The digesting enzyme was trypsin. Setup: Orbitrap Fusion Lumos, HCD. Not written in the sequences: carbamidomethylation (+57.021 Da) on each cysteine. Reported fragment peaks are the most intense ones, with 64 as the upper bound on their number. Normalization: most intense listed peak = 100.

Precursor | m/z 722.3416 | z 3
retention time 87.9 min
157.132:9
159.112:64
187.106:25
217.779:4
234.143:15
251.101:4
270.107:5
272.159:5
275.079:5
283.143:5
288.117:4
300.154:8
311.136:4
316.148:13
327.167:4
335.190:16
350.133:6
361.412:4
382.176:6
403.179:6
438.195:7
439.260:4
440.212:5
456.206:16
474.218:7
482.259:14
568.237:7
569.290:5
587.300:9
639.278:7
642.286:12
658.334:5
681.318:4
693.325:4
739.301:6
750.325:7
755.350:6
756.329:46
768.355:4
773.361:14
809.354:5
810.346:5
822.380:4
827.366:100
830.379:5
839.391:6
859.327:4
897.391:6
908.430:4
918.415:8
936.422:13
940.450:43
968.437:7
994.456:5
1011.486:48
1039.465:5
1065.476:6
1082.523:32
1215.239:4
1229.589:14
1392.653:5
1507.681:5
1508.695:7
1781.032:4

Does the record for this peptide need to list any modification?
None.

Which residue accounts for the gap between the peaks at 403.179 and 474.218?
The difference is 71.039, which corresponds to alanine (A), residue mass 71.037.

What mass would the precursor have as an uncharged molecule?
M = (m/z − 1.00728) × 3 = 2164.003 Da.

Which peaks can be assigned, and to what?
{"y7": 827.366, "a2": 159.112, "y9": 1011.486, "y6": 756.329, "y8": 940.450, "y10": 1082.523, "b2": 187.106, "b5-H2O": 456.206, "y3": 335.190, "y2": 234.143, "y11": 1229.589, "y4": 482.259, "b8": 773.361, "b9": 936.422, "b3": 316.148, "y5": 642.286, "b6": 587.300, "int. LAD": 300.154, "b9-H2O": 918.415, "b5": 474.218, "y13 isotope": 1508.695, "b10-H2O": 1065.476, "int. YFA": 382.176, "y6-NH3": 739.301, "b8-H2O": 755.350, "int. ADY": 350.133, "b4": 403.179, "y9-NH3": 994.456, "b6-H2O": 569.290, "int. ESA-H2O": 270.107, "y12": 1392.653, "int. YF-CO": 283.143, "int. SAL": 272.159, "int. NC": 275.079, "b7": 658.334, "y7-H2O": 809.354, "y7-NH3": 810.346, "y13": 1507.681, "int. ESA": 288.117, "a9": 908.430, "int. YF": 311.136}

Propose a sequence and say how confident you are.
{"SVESALADYFAAIANCFTSK": "high"}

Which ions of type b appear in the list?
b2, b3, b4, b5, b6, b7, b8 and b9.

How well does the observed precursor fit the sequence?
The m/z calculates to 722.3455, so the error is -5.4 ppm.

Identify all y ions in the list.
y2, y3, y4, y5, y6, y7, y8, y9, y10, y11, y12 and y13.

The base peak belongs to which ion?
The signal at m/z 827.366 corresponds to y7, namely the last 7 residues (ANCFTSK), charge 1+.